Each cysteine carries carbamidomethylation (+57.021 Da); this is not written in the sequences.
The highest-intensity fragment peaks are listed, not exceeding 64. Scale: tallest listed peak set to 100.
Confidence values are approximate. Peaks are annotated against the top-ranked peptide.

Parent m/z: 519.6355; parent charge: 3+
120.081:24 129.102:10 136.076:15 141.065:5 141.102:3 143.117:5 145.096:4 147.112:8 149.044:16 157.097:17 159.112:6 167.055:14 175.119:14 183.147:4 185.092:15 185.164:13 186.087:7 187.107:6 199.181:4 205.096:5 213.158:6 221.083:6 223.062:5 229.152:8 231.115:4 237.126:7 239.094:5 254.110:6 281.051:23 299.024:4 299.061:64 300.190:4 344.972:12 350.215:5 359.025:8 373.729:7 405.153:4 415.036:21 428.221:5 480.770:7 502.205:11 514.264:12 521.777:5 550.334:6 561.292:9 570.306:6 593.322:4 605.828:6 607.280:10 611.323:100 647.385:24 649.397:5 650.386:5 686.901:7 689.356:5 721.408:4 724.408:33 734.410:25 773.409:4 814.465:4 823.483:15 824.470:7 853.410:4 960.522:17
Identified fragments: 157.10: a2; 175.12: y1; 185.09: b2; 254.11: b3-H2O; 300.19: int SVL; 350.22: int LHV; 480.77: y8^2; 514.26: y4; 611.32: y5; 647.39: int PSVLLH; 686.90: y12^2; 724.41: y6; 734.41: b7; 823.48: y7; 960.52: y8
ID: SPSVLLHVLPPQNR
Confidence: 99%
Mods: none; Cleavages seen: 7 of 13; Source protein: Partitioning defective 3 homolog B (PARD3B, Q8TEW8); Location: 280-293

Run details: Sample origin: Homo sapiens. The sample: material: laser-microdissected glomeruli (FFPE kidney biopsy). Cleavage enzyme: trypsin.